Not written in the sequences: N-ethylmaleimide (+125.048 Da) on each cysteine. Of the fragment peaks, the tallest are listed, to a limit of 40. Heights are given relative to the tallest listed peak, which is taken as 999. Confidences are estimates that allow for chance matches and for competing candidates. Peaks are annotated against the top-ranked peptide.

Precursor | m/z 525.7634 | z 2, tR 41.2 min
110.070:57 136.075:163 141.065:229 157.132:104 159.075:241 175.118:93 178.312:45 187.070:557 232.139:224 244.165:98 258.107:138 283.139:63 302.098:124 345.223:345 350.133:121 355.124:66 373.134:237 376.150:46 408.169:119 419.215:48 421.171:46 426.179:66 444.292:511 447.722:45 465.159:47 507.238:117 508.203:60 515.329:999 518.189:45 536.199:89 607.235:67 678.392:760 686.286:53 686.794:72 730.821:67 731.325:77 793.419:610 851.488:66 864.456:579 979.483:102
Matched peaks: y(1) = 175.118, y(2) = 232.139, y(3) = 345.223, y(4) = 444.292, y(5) = 515.329, y(6) = 678.392, y(7) = 793.419, y(8) = 864.456, y(9) = 979.483, b(2) = 187.070, b(3) = 258.107, b(4) = 373.134, b(5) = 536.199, b(6) = 607.235, b(4)-H2O = 355.124, b(5)-H2O = 518.189, a(2) = 159.075, a(5) = 508.203, internal DAD = 302.098, internal ADY = 350.133, internal ADYA = 421.171, internal DADY = 465.159, immonium Y = 136.075
Best match: ADADYAVLGR
Match confidence: confident
PTMs: none
Chemical formula: C45H71N13O16
Monoisotopic mass: 1049.5142 Da
Precursor mass error: -1.8 ppm
Observed mass: 1049.512 Da

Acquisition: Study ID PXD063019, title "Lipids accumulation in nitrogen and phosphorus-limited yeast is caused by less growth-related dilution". Species in the dataset: Yarrowia lipolytica and Rhodotorula toruloides. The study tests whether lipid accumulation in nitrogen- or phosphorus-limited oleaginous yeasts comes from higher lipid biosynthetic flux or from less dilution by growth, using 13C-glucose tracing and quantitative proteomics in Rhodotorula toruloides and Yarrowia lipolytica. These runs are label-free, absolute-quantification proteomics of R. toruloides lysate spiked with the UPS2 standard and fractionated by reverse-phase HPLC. The enzyme used for digestion was trypsin. Spectra were acquired by HCD fragmentation.